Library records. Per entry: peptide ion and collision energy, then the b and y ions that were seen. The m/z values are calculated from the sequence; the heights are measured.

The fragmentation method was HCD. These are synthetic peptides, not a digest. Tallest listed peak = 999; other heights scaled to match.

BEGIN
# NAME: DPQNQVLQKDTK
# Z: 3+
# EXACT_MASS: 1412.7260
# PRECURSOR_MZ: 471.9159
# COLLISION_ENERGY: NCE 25
m/z 147.113 i 119 id y1
m/z 213.087 i 245 id b2
m/z 246.145 i 29 id y4^2+
m/z 248.160 i 999 id y2
m/z 310.174 i 35 id y5^2+
m/z 341.146 i 84 id b3
m/z 363.187 i 66 id y3
m/z 366.716 i 185 id y6^2+
m/z 416.250 i 116 id y7^2+
m/z 455.188 i 74 id b4
m/z 480.280 i 111 id y8^2+
m/z 491.282 i 93 id y4
m/z 526.280 i 259 id b9^2+
m/z 537.301 i 921 id y9^2+
m/z 583.247 i 251 id b5
m/z 583.794 i 578 id b10^2+
m/z 601.330 i 890 id y10^2+
m/z 619.341 i 251 id y5
m/z 634.318 i 50 id b11^2+
m/z 649.857 i 143 id y11^2+
m/z 682.315 i 274 id b6
m/z 732.425 i 237 id y6
m/z 795.400 i 61 id b7
m/z 831.493 i 57 id y7
m/z 923.458 i 40 id b8
END

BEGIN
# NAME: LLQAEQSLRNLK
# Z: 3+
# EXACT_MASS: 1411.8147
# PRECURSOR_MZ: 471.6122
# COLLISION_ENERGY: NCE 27
m/z 147.113 i 47 id y1
m/z 227.175 i 131 id b2
m/z 260.197 i 12 id y2
m/z 322.216 i 5 id y5^2+
m/z 355.234 i 18 id b3
m/z 365.732 i 12 id y6^2+
m/z 374.240 i 12 id y3
m/z 429.761 i 41 id y7^2+
m/z 494.283 i 69 id y8^2+
m/z 529.801 i 386 id y9^2+
m/z 593.831 i 999 id y10^2+
m/z 643.425 i 12 id y5
m/z 650.373 i 388 id y11^2+
m/z 730.457 i 47 id y6
m/z 858.516 i 38 id y7
m/z 987.558 i 36 id y8
m/z 1058.595 i 29 id y9
m/z 1153.632 i 8 id b10
END

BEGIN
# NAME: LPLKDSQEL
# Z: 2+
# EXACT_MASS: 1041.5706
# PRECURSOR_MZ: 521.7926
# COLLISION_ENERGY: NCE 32
m/z 132.102 i 366 id y1
m/z 211.144 i 283 id b2
m/z 261.145 i 48 id y2
m/z 324.228 i 45 id b3
m/z 452.323 i 34 id b4
m/z 456.245 i 211 id b8^2+
m/z 465.251 i 999 id y8^2+
m/z 567.350 i 59 id b5
m/z 654.382 i 35 id b6
m/z 719.357 i 303 id y6
m/z 782.441 i 199 id b7
m/z 832.441 i 442 id y7
m/z 911.483 i 351 id b8
m/z 929.494 i 543 id y8
END

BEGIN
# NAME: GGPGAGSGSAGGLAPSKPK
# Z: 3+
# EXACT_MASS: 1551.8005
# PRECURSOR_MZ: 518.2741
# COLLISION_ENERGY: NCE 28
m/z 115.050 i 25 id b2
m/z 147.113 i 36 id y1
m/z 212.103 i 67 id b3
m/z 244.166 i 108 id y2
m/z 269.124 i 142 id b4
m/z 278.676 i 314 id y5^2+
m/z 314.195 i 172 id y6^2+
m/z 340.162 i 370 id b5
m/z 370.737 i 18 id y7^2+
m/z 397.183 i 38 id b6
m/z 399.248 i 32 id y8^2+
m/z 427.758 i 62 id y9^2+
m/z 459.293 i 42 id y4
m/z 463.277 i 40 id y10^2+
m/z 484.215 i 25 id b7
m/z 506.793 i 27 id y11^2+
m/z 535.304 i 119 id y12^2+
m/z 556.345 i 944 id y5
m/z 578.820 i 143 id y13^2+
m/z 607.330 i 999 id y14^2+
m/z 627.382 i 339 id y6
m/z 642.849 i 357 id y15^2+
m/z 671.360 i 560 id y16^2+
m/z 699.306 i 126 id b10
m/z 719.886 i 135 id y17^2+
m/z 740.466 i 33 id y7
m/z 756.327 i 24 id b11
m/z 797.488 i 46 id y8
m/z 813.349 i 133 id b12
m/z 854.509 i 96 id y9
END

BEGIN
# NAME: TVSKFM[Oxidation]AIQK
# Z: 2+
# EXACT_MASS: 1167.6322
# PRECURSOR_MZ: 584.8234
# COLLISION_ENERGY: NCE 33
m/z 147.113 i 314 id y1
m/z 201.123 i 169 id b2
m/z 275.171 i 74 id y2
m/z 388.255 i 24 id y3
m/z 441.249 i 379 id y7^2+
m/z 459.293 i 64 id y4
m/z 484.765 i 134 id y8^2+
m/z 534.299 i 138 id y9^2+
m/z 563.319 i 33 id b5
m/z 606.328 i 39 id y5
m/z 753.396 i 233 id y6
m/z 781.391 i 58 id b7
m/z 881.491 i 999 id y7
m/z 894.475 i 29 id b8
m/z 968.523 i 216 id y8
END

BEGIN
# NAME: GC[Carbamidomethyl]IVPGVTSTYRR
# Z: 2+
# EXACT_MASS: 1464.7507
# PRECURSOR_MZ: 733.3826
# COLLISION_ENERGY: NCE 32
m/z 175.119 i 226 id y1
m/z 218.059 i 852 id b2
m/z 331.143 i 999 id b3
m/z 430.212 i 113 id b4
m/z 518.780 i 928 id y9^2+
m/z 568.315 i 209 id y10^2+
m/z 624.857 i 89 id y11^2+
m/z 704.872 i 33 id y12^2+
m/z 783.411 i 61 id y6
m/z 1036.553 i 920 id y9
m/z 1135.622 i 50 id y10
m/z 1291.646 i 49 id b12
END

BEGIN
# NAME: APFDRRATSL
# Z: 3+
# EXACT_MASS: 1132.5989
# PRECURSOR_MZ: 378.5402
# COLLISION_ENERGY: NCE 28
m/z 132.102 i 44 id y1
m/z 169.097 i 19 id b2
m/z 219.134 i 19 id y2
m/z 352.214 i 186 id y6^2+
m/z 372.201 i 6 id b6^2+
m/z 407.720 i 2 id b7^2+
m/z 409.728 i 45 id y7^2+
m/z 431.193 i 4 id b4
m/z 458.243 i 20 id b8^2+
m/z 483.262 i 657 id y8^2+
m/z 501.759 i 61 id b9^2+
m/z 531.788 i 999 id y9^2+
m/z 547.320 i 7 id y5
END

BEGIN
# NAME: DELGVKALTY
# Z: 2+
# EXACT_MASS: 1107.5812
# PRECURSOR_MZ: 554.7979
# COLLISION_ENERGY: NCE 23
m/z 182.081 i 807 id y1
m/z 245.077 i 999 id b2
m/z 283.129 i 424 id y2
m/z 347.710 i 1 id y6^2+
m/z 357.195 i 1 id b7^2+
m/z 358.161 i 187 id b3
m/z 396.213 i 9 id y3
m/z 413.737 i 7 id b8^2+
m/z 415.182 i 115 id b4
m/z 432.763 i 144 id y8^2+
m/z 464.261 i 49 id b9^2+
m/z 467.250 i 8 id y4
m/z 497.284 i 2 id y9^2+
m/z 514.251 i 82 id b5
m/z 595.345 i 132 id y5
m/z 642.346 i 4 id b6
m/z 694.413 i 49 id y6
m/z 713.383 i 20 id b7
m/z 751.435 i 282 id y7
m/z 826.467 i 129 id b8
m/z 864.519 i 166 id y8
m/z 927.515 i 148 id b9
END

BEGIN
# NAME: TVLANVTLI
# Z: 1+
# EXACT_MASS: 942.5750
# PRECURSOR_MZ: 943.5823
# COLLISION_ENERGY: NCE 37
m/z 201.123 i 999 id b2
m/z 245.186 i 44 id y2
m/z 314.207 i 553 id b3
m/z 385.245 i 198 id b4
m/z 499.287 i 90 id b5
m/z 598.356 i 74 id b6
END

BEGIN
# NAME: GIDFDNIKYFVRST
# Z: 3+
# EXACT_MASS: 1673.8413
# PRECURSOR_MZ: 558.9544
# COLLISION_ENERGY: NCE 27
m/z 120.066 i 6 id y1
m/z 171.113 i 90 id b2
m/z 286.140 i 27 id b3
m/z 363.199 i 16 id y3
m/z 450.751 i 7 id y7^2+
m/z 462.267 i 13 id y4
m/z 507.293 i 5 id y8^2+
m/z 564.314 i 37 id y9^2+
m/z 609.336 i 33 id y5
m/z 621.828 i 58 id y10^2+
m/z 695.362 i 166 id y11^2+
m/z 752.875 i 999 id y12^2+
m/z 772.399 i 69 id y6
m/z 900.494 i 50 id y7
m/z 1013.578 i 6 id y8
END

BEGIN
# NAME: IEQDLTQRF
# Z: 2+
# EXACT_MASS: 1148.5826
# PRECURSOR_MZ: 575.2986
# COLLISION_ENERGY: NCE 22
m/z 166.086 i 27 id y1
m/z 243.134 i 602 id b2
m/z 322.187 i 91 id y2
m/z 371.193 i 177 id b3
m/z 450.246 i 171 id y3
m/z 454.235 i 555 id y7^2+
m/z 486.219 i 160 id b4
m/z 492.759 i 235 id b8^2+
m/z 518.757 i 161 id y8^2+
m/z 551.294 i 477 id y4
m/z 599.304 i 120 id b5
m/z 664.378 i 192 id y5
m/z 700.351 i 45 id b6
m/z 779.405 i 453 id y6
m/z 828.410 i 18 id b7
m/z 907.463 i 999 id y7
m/z 984.511 i 18 id b8
m/z 1036.506 i 223 id y8
END